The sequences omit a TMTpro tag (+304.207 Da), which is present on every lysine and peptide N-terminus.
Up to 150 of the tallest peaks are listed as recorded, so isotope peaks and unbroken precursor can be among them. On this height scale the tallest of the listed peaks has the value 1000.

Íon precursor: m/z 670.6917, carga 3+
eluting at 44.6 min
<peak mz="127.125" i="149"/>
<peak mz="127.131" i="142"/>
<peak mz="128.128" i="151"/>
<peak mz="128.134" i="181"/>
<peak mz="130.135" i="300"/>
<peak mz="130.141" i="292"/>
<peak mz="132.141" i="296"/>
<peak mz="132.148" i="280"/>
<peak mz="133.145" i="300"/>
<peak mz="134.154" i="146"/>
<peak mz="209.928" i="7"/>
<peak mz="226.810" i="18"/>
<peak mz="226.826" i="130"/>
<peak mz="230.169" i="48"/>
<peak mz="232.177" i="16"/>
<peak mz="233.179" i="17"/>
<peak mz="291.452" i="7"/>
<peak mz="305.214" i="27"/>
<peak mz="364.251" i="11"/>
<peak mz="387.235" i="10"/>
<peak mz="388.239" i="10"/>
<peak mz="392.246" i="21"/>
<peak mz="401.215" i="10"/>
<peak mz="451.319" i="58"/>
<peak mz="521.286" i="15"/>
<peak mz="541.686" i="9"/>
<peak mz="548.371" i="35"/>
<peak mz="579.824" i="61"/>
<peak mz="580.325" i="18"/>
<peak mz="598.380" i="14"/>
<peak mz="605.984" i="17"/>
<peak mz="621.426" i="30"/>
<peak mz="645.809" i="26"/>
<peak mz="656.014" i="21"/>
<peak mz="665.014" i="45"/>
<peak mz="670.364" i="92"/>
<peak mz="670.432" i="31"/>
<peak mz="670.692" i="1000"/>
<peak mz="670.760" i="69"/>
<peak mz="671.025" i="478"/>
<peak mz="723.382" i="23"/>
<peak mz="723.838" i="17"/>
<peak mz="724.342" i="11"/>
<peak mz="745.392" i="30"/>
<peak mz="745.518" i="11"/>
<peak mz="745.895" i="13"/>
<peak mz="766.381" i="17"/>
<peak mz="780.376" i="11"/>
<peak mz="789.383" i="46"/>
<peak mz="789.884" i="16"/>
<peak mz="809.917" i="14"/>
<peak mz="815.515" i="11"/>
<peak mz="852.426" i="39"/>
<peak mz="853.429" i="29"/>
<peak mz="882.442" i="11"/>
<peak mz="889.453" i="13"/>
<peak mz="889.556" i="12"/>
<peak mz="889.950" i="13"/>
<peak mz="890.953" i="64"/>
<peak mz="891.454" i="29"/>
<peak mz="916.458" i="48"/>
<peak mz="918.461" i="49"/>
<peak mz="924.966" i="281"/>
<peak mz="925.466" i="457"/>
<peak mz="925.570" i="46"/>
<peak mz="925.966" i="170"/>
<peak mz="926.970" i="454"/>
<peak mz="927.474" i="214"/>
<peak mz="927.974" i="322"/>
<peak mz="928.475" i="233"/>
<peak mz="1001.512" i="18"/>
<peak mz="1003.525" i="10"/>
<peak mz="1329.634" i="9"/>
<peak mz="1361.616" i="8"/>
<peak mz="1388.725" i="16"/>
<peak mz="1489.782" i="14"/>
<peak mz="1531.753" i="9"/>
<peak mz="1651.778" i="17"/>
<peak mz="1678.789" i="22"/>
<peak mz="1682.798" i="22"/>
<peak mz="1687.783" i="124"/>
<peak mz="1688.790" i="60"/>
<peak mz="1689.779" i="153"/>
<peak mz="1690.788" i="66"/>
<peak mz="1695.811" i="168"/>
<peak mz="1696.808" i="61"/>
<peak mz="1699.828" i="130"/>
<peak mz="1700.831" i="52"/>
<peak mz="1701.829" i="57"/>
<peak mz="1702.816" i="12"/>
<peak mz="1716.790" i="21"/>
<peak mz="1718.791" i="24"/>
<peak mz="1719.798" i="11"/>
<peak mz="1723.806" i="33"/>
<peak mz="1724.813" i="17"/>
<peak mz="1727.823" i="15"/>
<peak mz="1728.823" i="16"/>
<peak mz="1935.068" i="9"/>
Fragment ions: -
ID: no peptide assigned

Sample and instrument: Proteolysis was carried out with trypsin. Measurements were performed with Orbitrap Fusion Lumos as the instrument.